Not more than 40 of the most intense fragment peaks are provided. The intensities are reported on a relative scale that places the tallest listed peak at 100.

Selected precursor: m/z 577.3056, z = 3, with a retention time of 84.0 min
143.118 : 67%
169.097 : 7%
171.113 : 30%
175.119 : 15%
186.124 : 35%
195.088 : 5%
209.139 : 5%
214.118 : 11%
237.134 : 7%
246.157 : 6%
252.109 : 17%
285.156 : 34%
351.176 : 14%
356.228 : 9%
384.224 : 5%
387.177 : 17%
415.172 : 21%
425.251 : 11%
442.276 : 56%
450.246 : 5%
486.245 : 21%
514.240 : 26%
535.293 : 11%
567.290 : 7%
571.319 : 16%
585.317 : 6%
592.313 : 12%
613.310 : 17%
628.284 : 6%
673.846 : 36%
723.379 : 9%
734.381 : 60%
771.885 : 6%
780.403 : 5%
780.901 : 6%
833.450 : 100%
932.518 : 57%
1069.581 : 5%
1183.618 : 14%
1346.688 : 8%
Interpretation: GLNVYGGHVVYEPVAR
Confidence: very strong, 99%
Modified residues: none
Calculated mass: 1728.8948 Da
Mass error: +0.1 ppm
Matched intensity: 86%
Bond coverage: 12 of 15
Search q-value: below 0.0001
Peak annotations: 833.45 y7, 143.12 a2, 734.38 y6, 932.52 y8, 442.28 y4, 673.85 y12(2+), 186.12 int NV-CO, 285.16 b3, 171.11 b2, 415.17 int YGGH, 252.11 int GGH, 571.32 y5, 175.12 y1, 1183.62 y11, 351.18 int GGHV, 592.31 y11(2+), 425.25 y4-NH3, 214.12 int NV, 535.29 y9(2+), 356.23 a4, 723.38 y13(2+), 1346.69 y12, 237.13 int HV, 771.89 y14-NH3(2+), 780.90 y14(2+) 13C, 246.16 y2, 195.09 int GH, 780.40 y14(2+), 384.22 b4, 209.14 int HV-CO, 1069.58 y9

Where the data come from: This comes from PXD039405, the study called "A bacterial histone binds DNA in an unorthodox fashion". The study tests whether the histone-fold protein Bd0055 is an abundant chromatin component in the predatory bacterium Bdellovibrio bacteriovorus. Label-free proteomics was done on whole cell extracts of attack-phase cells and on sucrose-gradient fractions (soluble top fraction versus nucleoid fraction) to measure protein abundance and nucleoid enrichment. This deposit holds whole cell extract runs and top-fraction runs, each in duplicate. Conditions of this sample: organism: Bdellovibrio bacteriovorus; material: cells; extract: whole cell extract; method: Q Exactive, HCD, 120 min gradient. The protease here was trypsin. Which fragmentation method? HCD.